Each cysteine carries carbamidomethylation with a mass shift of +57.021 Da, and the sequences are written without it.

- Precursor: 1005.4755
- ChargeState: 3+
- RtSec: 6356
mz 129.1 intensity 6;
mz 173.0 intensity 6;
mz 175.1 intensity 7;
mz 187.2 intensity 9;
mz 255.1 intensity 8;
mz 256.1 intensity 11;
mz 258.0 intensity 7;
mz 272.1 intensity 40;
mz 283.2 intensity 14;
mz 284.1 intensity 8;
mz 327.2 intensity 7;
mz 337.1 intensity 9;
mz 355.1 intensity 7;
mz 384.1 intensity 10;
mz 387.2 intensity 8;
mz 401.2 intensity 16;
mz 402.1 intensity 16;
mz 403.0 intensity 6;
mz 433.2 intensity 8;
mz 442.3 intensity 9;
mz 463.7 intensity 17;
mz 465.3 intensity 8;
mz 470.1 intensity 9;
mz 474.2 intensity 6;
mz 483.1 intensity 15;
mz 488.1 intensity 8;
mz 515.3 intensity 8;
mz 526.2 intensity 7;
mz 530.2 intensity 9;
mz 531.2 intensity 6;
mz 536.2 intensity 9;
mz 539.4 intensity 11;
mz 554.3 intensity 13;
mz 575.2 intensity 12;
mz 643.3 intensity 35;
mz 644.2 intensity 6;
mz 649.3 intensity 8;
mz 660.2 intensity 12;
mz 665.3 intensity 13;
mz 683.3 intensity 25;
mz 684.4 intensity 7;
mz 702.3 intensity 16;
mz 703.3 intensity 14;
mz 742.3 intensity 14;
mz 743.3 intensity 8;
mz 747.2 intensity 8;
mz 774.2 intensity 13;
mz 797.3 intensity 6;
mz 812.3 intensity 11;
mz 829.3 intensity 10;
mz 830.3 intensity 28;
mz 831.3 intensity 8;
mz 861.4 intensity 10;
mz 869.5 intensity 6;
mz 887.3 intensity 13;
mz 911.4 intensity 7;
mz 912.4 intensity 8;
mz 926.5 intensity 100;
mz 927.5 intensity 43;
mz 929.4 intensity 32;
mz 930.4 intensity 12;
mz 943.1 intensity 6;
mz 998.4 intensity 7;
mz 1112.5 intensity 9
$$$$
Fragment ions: y1 (175.1) | y2-NH3 (255.1) | b3 (256.1) | y2 (272.1) | a4 (327.2) | b4-H2O (337.1) | b4 (355.1) | y3 (401.2) | b10^2 or b6-H2O (465.3) | b6 (483.1) | y4 (530.2) | b7-H2O (536.2) | b7 (554.3) | y5 (643.3) | y5 M+1 (644.2) | b8-H2O (665.3) | b8 (683.3) | b8 M+1 (684.4) | y6 (742.3) | y7 or b17-H2O^2 (829.3) | b9 (830.3) | b9 M+1 (831.3) | b10-H2O (911.4) | y8 (926.5) | y8 M+1 (927.5) | b10 (929.4) | b10 M+1 (930.4) | b11-H2O (998.4) | y10 (1112.5)
Assignment: PGTVGAAEFVSPCETGDNIGEPSVLEEPR
Match confidence: 99%
Share of listed intensity explained: 61%; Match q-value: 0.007; Neutral mass: 3013.405 Da

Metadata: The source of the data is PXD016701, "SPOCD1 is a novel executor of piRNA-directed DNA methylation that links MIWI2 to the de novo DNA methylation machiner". The biological material was derived from Mus musculus. Sample details: material: foetal testis; time: embryonic day 16.5; genotype: Spocd1 HA-tagged (Spocd1HA/+); treatment: benzonase; extract: anti-HA immunoprecipitation. Enzyme: trypsin. Instrument used: Orbitrap Fusion Lumos. Fragmentation used: HCD. MS2 resolution: low (0.5 m/z tolerance).